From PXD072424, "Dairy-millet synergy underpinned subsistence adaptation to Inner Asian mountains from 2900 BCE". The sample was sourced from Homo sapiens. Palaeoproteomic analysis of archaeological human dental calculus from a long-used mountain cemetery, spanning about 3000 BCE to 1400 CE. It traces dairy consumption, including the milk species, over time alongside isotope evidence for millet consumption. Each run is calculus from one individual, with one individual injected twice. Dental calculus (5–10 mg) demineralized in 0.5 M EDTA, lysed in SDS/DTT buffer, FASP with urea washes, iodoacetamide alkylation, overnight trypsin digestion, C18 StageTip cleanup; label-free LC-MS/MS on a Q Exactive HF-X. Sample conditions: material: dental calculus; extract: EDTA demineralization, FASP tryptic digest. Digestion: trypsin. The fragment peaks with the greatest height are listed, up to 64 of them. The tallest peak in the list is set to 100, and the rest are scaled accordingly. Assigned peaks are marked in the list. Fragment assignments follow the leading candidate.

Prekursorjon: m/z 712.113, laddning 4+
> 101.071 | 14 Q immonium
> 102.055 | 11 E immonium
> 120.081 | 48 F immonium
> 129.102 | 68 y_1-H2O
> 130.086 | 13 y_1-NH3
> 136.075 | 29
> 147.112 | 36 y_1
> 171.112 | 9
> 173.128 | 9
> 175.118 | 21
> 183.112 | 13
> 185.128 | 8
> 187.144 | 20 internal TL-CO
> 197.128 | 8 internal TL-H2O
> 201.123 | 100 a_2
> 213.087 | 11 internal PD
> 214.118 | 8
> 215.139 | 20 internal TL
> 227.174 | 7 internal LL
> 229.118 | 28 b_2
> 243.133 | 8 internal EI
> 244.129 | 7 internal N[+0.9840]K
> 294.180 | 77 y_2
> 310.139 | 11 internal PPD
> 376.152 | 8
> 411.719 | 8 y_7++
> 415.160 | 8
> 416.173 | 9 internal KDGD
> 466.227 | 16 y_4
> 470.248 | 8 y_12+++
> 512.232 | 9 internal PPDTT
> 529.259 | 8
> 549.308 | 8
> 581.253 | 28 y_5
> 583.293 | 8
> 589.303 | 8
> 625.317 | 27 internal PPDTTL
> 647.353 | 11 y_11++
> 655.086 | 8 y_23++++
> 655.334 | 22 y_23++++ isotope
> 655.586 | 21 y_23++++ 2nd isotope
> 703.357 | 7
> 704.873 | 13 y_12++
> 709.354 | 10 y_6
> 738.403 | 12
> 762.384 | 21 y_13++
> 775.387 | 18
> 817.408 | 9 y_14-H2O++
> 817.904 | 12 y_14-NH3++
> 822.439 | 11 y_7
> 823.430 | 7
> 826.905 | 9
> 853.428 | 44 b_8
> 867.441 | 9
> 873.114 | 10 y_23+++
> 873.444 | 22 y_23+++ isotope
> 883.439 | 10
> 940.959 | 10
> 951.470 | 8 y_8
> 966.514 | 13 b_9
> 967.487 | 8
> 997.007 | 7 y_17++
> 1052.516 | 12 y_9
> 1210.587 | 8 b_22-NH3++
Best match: DLPPDTTLLDLQN[+0.9840]N[+0.9840]KITEIKDGDFK - 95%
Elemental formula: C125H201N29O46
Share of listed intensity explained: 79%
Backbone bonds with an ion: 14 of 24
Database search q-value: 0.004
From protein: Decorin (DCN, P07585)
Location: 78-102
Species: Homo sapiens
Observed mass: 2844.423 Da
Order not shown by the fragments: D1-L2, P3-L8, D10-Q12, K15-I16, G22-D23